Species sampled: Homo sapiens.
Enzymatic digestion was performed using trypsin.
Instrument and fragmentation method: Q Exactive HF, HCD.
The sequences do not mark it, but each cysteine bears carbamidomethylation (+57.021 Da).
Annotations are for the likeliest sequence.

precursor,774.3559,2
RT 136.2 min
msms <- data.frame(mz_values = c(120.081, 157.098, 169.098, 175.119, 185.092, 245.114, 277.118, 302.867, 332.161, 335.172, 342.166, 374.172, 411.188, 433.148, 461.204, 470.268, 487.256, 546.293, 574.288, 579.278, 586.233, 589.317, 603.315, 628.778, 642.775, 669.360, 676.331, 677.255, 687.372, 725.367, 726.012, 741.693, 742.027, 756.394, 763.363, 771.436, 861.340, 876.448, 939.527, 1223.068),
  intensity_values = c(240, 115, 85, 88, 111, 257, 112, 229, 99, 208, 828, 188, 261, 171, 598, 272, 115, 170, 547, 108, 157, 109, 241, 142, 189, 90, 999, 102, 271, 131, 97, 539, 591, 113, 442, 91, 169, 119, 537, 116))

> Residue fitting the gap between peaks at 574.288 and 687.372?
The difference is 113.084, which corresponds to leucine or isoleucine (L/I), residue mass 113.084.

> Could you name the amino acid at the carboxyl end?
It is glutamate (E).

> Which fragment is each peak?
120.08 → immonium F
157.10 → a2
169.10 → internal PA
185.09 → b2
245.11 → y2
277.12 → internal FE
332.16 → b3
342.17 → y3
374.17 → internal PFE
411.19 → y4-H3PO4
433.15 → internal PPAS(ph)
461.20 → b4
487.26 → internal PFEI
546.29 → a5
574.29 → b5
579.28 → y6-H3PO4
669.36 → b6-H2O
676.33 → y7-H3PO4
677.26 → y6
687.37 → b6
725.37 → p-H3PO4²⁺
756.39 → b7-H2O
763.36 → y8-H3PO4
861.34 → y8
876.45 → y9-H3PO4

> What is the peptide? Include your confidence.
  SPFEIISPPAS(ph)PPE - 0.99

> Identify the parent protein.
Microtubule-associated protein 1A (MAP1A, P78559), residues 1791 to 1804.